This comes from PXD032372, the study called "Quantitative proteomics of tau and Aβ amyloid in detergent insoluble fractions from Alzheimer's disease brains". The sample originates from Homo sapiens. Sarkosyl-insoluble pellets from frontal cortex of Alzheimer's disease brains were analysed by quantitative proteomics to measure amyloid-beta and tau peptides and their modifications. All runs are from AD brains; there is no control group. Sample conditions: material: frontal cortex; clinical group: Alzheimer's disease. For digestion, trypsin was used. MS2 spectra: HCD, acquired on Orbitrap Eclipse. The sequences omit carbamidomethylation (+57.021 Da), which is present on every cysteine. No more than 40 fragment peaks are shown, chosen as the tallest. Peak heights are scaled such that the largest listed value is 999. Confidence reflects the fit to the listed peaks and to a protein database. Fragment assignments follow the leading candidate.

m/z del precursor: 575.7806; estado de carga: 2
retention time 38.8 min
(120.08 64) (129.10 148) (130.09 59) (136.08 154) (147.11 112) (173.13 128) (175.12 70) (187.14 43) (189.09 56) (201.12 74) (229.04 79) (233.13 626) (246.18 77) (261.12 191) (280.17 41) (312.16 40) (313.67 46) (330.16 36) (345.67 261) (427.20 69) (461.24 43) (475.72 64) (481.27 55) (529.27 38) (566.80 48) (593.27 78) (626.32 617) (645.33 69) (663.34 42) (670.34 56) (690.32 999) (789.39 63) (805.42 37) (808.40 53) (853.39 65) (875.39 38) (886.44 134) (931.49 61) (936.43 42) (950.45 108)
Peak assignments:
690.32	y6
233.13	internal-PY-CO
626.32	y6-CH4SO
345.67	y6^2
261.12	internal-PY
136.08	Y immonium
886.44	y8-CH4SO
173.13	a2
950.45	y8
593.27	y5
201.12	b2
175.12	y1
427.20	y7^2
645.33	b6
853.39	y7
475.72	y8^2
789.39	y7-CH4SO
313.67	y6-CH4SO^2
461.24	b4
280.17	b3-H2O
529.27	y5-CH4SO
Assignment: LSPYPSSPM(ox)R
P(correct): 0.99
Chemical formula: C50H79N13O16S
Monoisotopic mass: 1149.5488 Da
Precursor error: -1.9 ppm
Share of listed intensity explained: 77%
Bond coverage: 6 of 9
From protein: WD repeat-containing protein 47 (WDR47, O94967)
Position in protein: 291-300